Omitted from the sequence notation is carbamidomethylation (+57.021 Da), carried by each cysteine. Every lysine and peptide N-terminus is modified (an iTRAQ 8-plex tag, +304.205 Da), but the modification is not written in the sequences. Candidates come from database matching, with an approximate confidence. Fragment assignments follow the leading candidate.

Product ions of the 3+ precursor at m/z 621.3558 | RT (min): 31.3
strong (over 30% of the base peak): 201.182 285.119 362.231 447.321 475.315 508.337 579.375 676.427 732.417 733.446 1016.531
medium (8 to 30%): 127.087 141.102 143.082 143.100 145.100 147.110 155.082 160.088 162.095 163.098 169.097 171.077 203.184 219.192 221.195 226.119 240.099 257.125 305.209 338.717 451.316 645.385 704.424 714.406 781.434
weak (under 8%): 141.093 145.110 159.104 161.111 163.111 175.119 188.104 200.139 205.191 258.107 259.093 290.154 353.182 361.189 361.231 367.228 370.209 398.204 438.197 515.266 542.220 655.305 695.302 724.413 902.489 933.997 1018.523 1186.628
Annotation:
- y1, 451.316
- y2, 508.337
- y3, 579.375
- y4, 676.427
- y4++, 338.717
- y5, 733.446
- y5++, 367.228
- b1, 362.231
- b2, 475.315
- b4, 645.385
- b5, 732.417
- b7, 902.489
- b8, 1016.531
- b10, 1186.628
- b5-H2O, 714.406
- a2, 447.321
- a5, 704.424
- int. GP-CO, 127.087
- int. PA-CO, 141.102
- int. P[Oxidation]G-CO, 143.082
- int. GP, 155.082
- int. PA, 169.097
- int. P[Oxidation]G, 171.077
- int. GPA, 226.119
- int. P[Oxidation]GS-H2O, 240.099
- int. P[Oxidation]GS, 258.107
- int. P[Oxidation]GN, 285.119
- int. P[Oxidation]GNI, 398.204
- int. P[Oxidation]GSP[Oxidation]GN, 542.220
- intact tag, 305.209
Proposed sequence: GLP[Oxidation]GSP[Oxidation]GNIGPAGK
How sure: moderate
Close rivals: none
Observed mass: 1861.046 Da

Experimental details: Taxon: Homo sapiens. Protein cleavage by trypsin. Measured on Q Exactive.